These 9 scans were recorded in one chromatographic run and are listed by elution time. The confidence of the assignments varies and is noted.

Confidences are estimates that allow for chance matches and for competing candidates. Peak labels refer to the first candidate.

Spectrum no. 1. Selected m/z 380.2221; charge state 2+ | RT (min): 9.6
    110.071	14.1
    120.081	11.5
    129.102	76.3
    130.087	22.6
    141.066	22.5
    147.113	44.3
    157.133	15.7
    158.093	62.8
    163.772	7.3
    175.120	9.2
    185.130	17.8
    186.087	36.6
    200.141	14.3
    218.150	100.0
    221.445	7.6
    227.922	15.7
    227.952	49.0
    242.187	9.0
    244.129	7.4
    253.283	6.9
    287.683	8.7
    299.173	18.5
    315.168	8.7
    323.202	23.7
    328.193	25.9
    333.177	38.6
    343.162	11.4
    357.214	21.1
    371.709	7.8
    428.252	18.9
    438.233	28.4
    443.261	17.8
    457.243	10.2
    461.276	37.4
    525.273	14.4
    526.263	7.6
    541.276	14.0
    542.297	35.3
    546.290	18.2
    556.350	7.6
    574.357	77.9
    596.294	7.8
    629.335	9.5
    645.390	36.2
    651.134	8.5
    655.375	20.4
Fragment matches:
- 147.113: y1
- 218.150: y2
- 333.177: y3
- 461.276: y4
- 574.357: y5
- 287.683: y5^2+
- 645.390: y6
- 323.202: y6^2+
- 186.087: b2
- 299.173: b3
- 542.297: b5
- 129.102: y1-H2O
- 130.087: y1-NH3
- 200.141: y2-H2O
- 315.168: y3-H2O
- 443.261: y4-H2O
- 556.350: y5-H2O
- 525.273: b5-NH3
- 158.093: a2
- 371.709: prec-NH3^2+
- 157.133: internal AL-CO
- 185.130: internal AL
- 242.187: internal LK
- 244.129: internal KD
- 357.214: internal LKD
- 428.252: internal ALKD
Sequence: NALKDAK - confident
Intensity explained: 72%; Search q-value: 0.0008; From protein: Keratin, type II cytoskeletal 1 (KRT1, P04264); Precursor neutral mass: 758.430 Da; Specificity: one end was not made by the enzyme; Order taken from the database: none

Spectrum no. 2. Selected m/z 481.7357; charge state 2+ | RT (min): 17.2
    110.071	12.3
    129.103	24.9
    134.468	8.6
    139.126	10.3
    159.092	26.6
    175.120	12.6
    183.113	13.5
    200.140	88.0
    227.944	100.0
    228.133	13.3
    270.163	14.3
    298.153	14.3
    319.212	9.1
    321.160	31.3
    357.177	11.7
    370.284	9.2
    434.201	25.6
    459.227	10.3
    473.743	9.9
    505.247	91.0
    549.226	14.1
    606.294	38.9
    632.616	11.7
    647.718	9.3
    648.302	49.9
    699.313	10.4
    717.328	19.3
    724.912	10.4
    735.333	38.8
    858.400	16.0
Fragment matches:
- 321.160: y2
- 505.247: y4
- 606.294: y5
- 735.333: y6
- 228.133: b2
- 357.177: b3
- 129.103: y1-H2O
- 717.328: y6-H2O
- 200.140: a2
Sequence: NLETPSC(+71.04)K - leaning
Precursor neutral mass: 961.457 Da

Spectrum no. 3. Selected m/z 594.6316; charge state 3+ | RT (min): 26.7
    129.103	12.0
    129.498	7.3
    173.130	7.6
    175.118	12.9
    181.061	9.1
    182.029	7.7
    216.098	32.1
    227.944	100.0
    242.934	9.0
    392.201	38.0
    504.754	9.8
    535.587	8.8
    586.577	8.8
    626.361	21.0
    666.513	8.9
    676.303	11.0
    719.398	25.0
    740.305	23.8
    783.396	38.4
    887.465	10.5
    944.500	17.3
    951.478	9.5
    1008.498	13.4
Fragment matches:
- 175.118: y1
- 783.396: y7
- 392.201: y7^2+
- 951.478: y9
- 1008.498: y10
- 504.754: y10^2+
- 216.098: b2
- 944.500: y10-CH4SO
Sequence: SQSQASLAGPAPM(+15.99)GLGHR isolated at M+1 - fairly confident
Intensity explained: 39%; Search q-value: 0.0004; From protein: Cingulin (GW7_10311, G5B8L7); Precursor neutral mass: 1780.873 Da (M+1 peak); Order taken from the database: S1-Q2, S3-A8, P10-A11, P12-H17

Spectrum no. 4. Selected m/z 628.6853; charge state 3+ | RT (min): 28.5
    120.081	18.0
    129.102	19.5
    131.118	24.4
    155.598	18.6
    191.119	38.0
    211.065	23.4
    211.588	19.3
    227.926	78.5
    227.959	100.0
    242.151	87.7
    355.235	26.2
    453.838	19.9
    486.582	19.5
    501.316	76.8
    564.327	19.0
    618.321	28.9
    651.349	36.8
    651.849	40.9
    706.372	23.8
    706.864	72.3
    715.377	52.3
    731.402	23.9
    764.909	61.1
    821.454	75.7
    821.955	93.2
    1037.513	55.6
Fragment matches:
- 618.321: y5
- 731.402: y6
- 651.349: y12^2+
- 715.377: y13^2+
- 764.909: y14^2+
- 821.454: y15^2+
- 242.151: b2
- 355.235: b3
- 706.372: y13-H2O^2+
- 706.864: y13-NH3^2+
- 651.849: y12^2+ M+1
- 821.955: y15^2+ M+1
Sequence: LQLVQGGQAEKLGEKER isolated at M+1 - fairly confident
Intensity explained: 54%; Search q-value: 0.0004; Precursor neutral mass: 1883.034 Da (M+1 peak); Order taken from the database: L1-Q2, G6-K11, G13-R17

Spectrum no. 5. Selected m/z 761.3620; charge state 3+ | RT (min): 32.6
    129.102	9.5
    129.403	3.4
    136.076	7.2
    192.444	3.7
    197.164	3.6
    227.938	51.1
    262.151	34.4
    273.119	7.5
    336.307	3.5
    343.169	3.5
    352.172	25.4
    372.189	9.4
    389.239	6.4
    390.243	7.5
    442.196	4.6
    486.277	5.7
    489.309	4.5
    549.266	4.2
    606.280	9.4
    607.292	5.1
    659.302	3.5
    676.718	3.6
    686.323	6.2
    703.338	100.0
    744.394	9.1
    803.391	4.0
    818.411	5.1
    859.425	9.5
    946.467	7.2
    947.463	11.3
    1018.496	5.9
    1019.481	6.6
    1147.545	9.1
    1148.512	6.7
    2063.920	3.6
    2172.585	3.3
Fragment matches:
- 262.151: y2
- 549.266: y5
- 606.280: y6
- 703.338: y7
- 352.172: y7^2+
- 859.425: y9
- 946.467: y10
- 818.411: b6
- 947.463: b7
- 1018.496: b8
- 1147.545: b9
- 686.323: y7-NH3
- 343.169: y7-H2O^2+
- 659.302: b11-H2O^2+
- 442.196: internal PGTAD
- 136.076: immonium Y
Sequence: KYIYSYEAETSSGVPGTADSR isolated at M+1 - confident
Intensity explained: 61%; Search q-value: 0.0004; From protein: Apolipoprotein B-100 (Apob, A0AAX6NXE2); Precursor neutral mass: 2281.064 Da (M+1 peak); Order taken from the database: K1-Y6, T10-S11, G13-V14, T17-D19, S20-R21

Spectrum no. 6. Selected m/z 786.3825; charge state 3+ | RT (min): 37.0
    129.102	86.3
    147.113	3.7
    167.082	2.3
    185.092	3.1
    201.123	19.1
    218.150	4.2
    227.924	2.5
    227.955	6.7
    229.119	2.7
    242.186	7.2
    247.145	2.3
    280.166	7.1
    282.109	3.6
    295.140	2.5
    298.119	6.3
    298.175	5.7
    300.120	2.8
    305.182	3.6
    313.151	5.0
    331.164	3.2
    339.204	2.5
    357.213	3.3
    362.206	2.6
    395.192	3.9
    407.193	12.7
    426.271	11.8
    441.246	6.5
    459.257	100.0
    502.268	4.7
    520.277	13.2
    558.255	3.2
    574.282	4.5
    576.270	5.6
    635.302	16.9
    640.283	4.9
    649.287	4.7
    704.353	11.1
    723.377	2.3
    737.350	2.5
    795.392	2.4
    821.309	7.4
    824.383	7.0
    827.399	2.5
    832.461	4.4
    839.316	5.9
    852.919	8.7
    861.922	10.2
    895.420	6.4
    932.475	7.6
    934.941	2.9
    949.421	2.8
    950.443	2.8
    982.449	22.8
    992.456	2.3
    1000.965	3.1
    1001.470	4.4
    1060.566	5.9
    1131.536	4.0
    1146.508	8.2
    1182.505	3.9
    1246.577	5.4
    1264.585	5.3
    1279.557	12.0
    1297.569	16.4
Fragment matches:
- 147.113: y1
- 218.150: y2
- 305.182: y3
- 362.206: y4
- 459.257: y5
- 574.282: y6
- 737.350: y7
- 824.383: y8
- 895.420: y9
- 982.449: y10
- 1297.569: y12
- 649.287: y12^2+
- 861.922: y16^2+
- 1000.965: y18^2+
- 229.119: b2
- 357.213: b3
- 520.277: b4
- 635.302: b5
- 932.475: b8
- 1060.566: b9
- 129.102: y1-H2O
- 441.246: y5-H2O
- 1182.505: y11-H2O
- 1279.557: y12-H2O
- 640.283: y12-H2O^2+
- 852.919: y16-H2O^2+
- 992.456: y18-NH3^2+
- 339.204: b3-H2O
- 502.268: b4-H2O
- 201.123: a2
- 167.082: internal PS-H2O
- 185.092: internal PS
- 242.186: internal IK
- 280.166: internal PSL-H2O
- 282.109: internal DPS-H2O
- 298.175: internal PSL
- 300.120: internal DPS
- 313.151: internal PGSA
- 407.193: internal KYD
- 426.271: internal PSLK
- 1001.470: y18^2+ M+1
Sequence: DIKYDPSLKPW(+31.99)SASYDPGSAK - fairly confident
Intensity explained: 82%; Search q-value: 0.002; Precursor neutral mass: 2356.126 Da; Order taken from the database: D1-I2, P6-L8, P10-W11

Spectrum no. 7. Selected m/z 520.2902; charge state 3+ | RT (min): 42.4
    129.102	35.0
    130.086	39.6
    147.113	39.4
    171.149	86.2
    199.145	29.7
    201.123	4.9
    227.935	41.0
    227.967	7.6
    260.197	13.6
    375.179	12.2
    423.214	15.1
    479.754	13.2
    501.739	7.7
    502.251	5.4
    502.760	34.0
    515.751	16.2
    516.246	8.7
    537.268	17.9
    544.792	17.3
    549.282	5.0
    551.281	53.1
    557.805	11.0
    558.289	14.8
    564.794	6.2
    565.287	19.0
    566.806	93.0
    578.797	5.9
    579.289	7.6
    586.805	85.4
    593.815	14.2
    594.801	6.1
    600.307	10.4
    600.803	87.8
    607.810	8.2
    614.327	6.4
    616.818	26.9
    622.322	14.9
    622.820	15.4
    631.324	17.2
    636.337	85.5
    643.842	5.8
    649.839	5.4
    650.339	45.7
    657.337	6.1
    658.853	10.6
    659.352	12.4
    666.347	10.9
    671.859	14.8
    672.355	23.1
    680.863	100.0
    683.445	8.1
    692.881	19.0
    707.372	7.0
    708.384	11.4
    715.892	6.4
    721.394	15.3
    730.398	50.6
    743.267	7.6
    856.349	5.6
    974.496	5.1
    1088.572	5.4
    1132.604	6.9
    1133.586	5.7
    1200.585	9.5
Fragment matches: -
Sequence: unidentified
Precursor neutral mass: 1557.849 Da

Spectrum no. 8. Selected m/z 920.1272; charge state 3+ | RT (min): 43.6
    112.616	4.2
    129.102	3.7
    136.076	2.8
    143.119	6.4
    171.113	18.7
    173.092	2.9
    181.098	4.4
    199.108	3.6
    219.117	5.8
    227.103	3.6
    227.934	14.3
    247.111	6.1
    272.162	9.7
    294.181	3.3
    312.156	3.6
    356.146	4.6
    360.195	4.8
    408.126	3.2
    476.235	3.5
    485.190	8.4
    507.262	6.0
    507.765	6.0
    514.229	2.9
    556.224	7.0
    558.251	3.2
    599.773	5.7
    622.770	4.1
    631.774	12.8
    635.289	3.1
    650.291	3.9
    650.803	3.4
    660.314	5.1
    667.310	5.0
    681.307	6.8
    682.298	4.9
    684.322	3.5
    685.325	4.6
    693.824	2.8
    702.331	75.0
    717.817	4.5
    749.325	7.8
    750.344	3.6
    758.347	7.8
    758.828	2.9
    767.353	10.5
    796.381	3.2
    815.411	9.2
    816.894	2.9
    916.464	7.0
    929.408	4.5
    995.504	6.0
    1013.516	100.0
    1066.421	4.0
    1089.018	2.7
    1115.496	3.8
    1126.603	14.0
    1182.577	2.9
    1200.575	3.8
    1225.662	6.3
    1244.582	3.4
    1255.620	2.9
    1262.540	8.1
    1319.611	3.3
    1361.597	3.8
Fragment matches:
- 476.235: y4
- 702.331: y6
- 815.411: y7
- 916.464: y8
- 1013.516: y9
- 507.262: y9^2+
- 1126.603: y10
- 1225.662: y11
- 171.113: b2
- 272.162: b3
- 1200.575: b11
- 693.824: b13^2+
- 767.353: b14^2+
- 816.894: b15^2+
- 129.102: y1-H2O
- 684.322: y6-H2O
- 995.504: y9-H2O
- 635.289: b12-H2O^2+
- 685.325: b13-NH3^2+
- 758.347: b14-H2O^2+
- 758.828: b14-NH3^2+
- 143.119: a2
- 173.092: internal AT
- 181.098: internal TP-H2O
- 199.108: internal TP
- 219.117: internal VM(+15.99)-CO
- 227.103: internal PE
- 247.111: internal VM(+15.99)
- 312.156: internal PVD
- 356.146: internal PEE
- 360.195: internal M(+15.99)VL
- 485.190: internal PEEE
- 514.229: internal PVDW(+15.99)
- 556.224: internal PEEEA
- 507.765: y9^2+ M+1
Sequence: VATPVDW(+15.99)KDGDSVM(+15.99)VLPTIPEEEAK - doubtful
Precursor neutral mass: 2757.360 Da

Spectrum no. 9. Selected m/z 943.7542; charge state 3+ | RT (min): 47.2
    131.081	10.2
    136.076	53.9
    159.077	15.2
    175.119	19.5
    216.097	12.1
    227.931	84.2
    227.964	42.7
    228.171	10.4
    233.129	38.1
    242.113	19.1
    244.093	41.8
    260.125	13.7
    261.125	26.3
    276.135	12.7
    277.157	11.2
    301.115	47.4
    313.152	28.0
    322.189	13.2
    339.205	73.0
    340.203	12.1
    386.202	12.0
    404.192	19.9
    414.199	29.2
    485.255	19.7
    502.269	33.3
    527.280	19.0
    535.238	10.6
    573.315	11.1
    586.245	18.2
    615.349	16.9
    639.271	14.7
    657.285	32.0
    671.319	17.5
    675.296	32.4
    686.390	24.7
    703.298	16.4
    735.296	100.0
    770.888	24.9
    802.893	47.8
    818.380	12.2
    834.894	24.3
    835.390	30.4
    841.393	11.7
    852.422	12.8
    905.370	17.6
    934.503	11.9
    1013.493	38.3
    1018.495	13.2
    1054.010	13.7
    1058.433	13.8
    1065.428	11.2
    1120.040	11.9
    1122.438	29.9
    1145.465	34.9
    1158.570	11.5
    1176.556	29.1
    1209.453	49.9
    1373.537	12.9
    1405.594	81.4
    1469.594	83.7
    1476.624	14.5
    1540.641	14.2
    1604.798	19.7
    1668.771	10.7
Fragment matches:
- 175.119: y1
- 322.189: y2
- 485.255: y3
- 671.319: y5
- 1065.428: y8
- 1122.438: y9
- 1469.594: y12
- 735.296: y12^2+
- 1540.641: y13
- 159.077: b2
- 260.125: b3
- 675.296: b8
- 1013.493: b11
- 1176.556: b12
- 1058.433: y9-CH4SO
- 1145.465: y10-CH4SO
- 1405.594: y12-CH4SO
- 703.298: y12-CH4SO^2+
- 1476.624: y13-CH4SO
- 242.113: b3-H2O
- 313.152: b4-H2O
- 586.245: b7-H2O
- 657.285: b8-H2O
- 131.081: a2
- 339.205: internal PLQ
- 502.269: internal PLQY
- 615.349: internal PLQYL
- 686.390: internal PLQYLA
- 136.076: immonium Y
Sequence: SATASDAAPLQYLAPYSGC(+57.02)SM(+15.99)GEYFR - confident
Intensity explained: 53%; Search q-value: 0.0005; Precursor neutral mass: 2828.241 Da; Specificity: one end was not made by the enzyme; Order taken from the database: S1-A2, A4-A8, P9-Q11, P15-S17, C19-M21, G22-E23

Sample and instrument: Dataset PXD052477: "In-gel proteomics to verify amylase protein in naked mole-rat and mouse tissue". Organisms in this study: Mus musculus and Heterocephalus glaber. Proteins were subjected to digestion with trypsin. Instrument used: Orbitrap Exploris 480. Fragmentation used: HCD.